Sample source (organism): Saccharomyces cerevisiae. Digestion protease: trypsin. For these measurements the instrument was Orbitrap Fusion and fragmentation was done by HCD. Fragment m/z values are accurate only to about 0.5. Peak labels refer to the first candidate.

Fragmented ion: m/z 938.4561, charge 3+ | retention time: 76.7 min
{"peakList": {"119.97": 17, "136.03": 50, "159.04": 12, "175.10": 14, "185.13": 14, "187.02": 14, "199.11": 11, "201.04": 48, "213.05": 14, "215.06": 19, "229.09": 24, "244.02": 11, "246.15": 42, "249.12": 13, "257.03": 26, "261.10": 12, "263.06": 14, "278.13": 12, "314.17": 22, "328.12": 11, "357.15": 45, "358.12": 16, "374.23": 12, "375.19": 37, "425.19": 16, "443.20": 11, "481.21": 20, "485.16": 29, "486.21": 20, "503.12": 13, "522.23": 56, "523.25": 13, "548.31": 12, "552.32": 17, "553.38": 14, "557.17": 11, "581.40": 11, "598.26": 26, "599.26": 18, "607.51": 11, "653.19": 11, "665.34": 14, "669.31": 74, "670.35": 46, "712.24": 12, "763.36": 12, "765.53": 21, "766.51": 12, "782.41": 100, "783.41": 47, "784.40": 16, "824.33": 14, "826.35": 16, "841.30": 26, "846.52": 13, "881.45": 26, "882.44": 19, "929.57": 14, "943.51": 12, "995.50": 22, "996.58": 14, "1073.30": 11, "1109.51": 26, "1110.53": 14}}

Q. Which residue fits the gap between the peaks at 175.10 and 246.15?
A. The distance between the peaks is 71.05, which fits the residue mass of alanine (A), 71.04.

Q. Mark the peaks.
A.
y1: 175.10
y2: 246.15
y3: 375.19
y4: 522.23
y5: 669.31
y6: 782.41
y7: 881.45
y8: 995.50
y9: 1109.51
b2: 229.09
b3: 357.15
b4: 485.16
b5: 598.26
b6: 712.24
b7: 841.30
b18(2+): 1073.30
b7-17: 824.33
a2: 201.04
imm. F: 119.97
imm. Y: 136.03
y4 isotope: 523.25
y6 isotope: 783.41
y7 isotope: 882.44
y8 isotope: 996.58
y9 isotope: 1110.53

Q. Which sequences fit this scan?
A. DLQQLNEIAELYNC(+57.02)NNVLFFEAR
Reliability: 0.99

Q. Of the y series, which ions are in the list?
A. y1, y2, y3, y4, y5, y6, y7, y8 and y9.

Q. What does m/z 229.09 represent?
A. m/z 229.09: b2, the first 2 residues (DL), charge 1+.

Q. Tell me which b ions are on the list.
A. b2, b3, b4, b5, b6, b7 and b18.